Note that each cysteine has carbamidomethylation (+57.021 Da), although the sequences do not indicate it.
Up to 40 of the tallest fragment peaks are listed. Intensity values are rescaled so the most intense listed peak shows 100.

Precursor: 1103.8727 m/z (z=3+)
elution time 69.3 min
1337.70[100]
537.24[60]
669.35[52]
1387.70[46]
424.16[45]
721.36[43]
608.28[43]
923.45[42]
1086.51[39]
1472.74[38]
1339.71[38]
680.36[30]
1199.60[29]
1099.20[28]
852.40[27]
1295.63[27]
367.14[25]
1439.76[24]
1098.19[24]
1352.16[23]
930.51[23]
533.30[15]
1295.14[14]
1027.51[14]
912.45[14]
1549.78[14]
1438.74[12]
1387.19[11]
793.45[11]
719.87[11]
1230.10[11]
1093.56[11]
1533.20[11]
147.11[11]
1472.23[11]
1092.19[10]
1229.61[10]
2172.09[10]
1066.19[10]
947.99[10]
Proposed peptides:
  DNHGIALMAYISEAQEQTPFYHLFSEAVK (almost certain, 99%)
PTMs: none; Monoisotopic mass: 3308.5812 Da; Source protein: Ecto-ADP-ribosyltransferase 3 (ART3, Q13508); Residues: 92-120; Neutral mass: 3308.596 Da
Marked peaks: 147.11 -> y1 | 367.14 -> b3 | 424.16 -> b4 | 533.30 -> y5 | 537.24 -> b5 | 608.28 -> b6 | 669.35 -> y11++ | 680.36 -> y6 | 719.87 -> y12++ | 721.36 -> b7 | 793.45 -> y7 | 852.40 -> b8 | 912.45 -> y15++ | 923.45 -> b9 | 930.51 -> y8 | 947.99 -> y16++ | 1027.51 -> y27+++ | 1086.51 -> b10 | 1093.56 -> y9 | 1098.19 -> precursor-NH3+++ | 1199.60 -> b11 | 1229.61 -> y21++ | 1295.14 -> y22++ | 1337.70 -> y11 | 1387.19 -> y24++ | 1438.74 -> y12 | 1472.23 -> y26++ | 1549.78 -> y13-NH3

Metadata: This sample is of Homo sapiens origin. Digestion: trypsin. Ions fragmented via HCD.